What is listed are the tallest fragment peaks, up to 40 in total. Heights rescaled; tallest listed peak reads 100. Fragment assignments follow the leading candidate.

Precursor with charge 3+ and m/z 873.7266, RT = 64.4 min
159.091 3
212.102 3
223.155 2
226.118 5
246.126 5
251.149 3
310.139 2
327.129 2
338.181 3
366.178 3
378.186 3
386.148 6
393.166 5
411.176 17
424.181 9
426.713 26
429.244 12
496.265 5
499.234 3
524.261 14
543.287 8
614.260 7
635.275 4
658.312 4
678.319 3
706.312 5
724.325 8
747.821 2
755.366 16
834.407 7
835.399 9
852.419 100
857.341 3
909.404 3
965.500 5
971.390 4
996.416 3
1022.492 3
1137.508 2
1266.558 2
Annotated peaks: 159.091 (Imm-W); 212.102 (internal-NP); 223.155 (internal-HI-28); 226.118 (internal-PQ); 246.126 (a2); 251.149 (internal-HI); 310.139 (internal-PPD); 327.129 (internal-PDN); 338.181 (internal-SHI); 378.186 (y7^2+); 386.148 (internal-PQC(cam)); 393.166 (b3-18); 411.176 (b3); 424.181 (internal-PPDN); 426.713 (y8^2+); 429.244 (y4); 496.265 (a4); 499.234 (internal-IPQC(cam)); 524.261 (b4); 543.287 (y5); 614.260 (internal-PQC(cam)ID); 635.275 (internal-PPDNPN); 658.312 (y6); 747.821 (b12^2+); 755.366 (y7); 834.407 (y8-18); 835.399 (y8-17); 852.419 (y8); 909.404 (b7); 965.500 (y9); 1022.492 (b8); 1137.508 (b9); 1266.558 (b10)
Suggested sequence: WSHIPQC(cam)IDENNC(cam)IPPDNPNAK - firm
Modifications: carbamidomethylation on C7 and carbamidomethylation on C13 | Calculated monoisotopic mass: 2618.1642 Da | Precursor error: -2.4 ppm | Explained intensity: 91% | Backbone bonds with an ion: 13 of 21

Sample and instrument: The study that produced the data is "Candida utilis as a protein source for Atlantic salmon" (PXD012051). Origin (species): Salmo salar. Recorded for this sample: material: blood plasma. The sample was digested using trypsin. MS instrument: Q Exactive.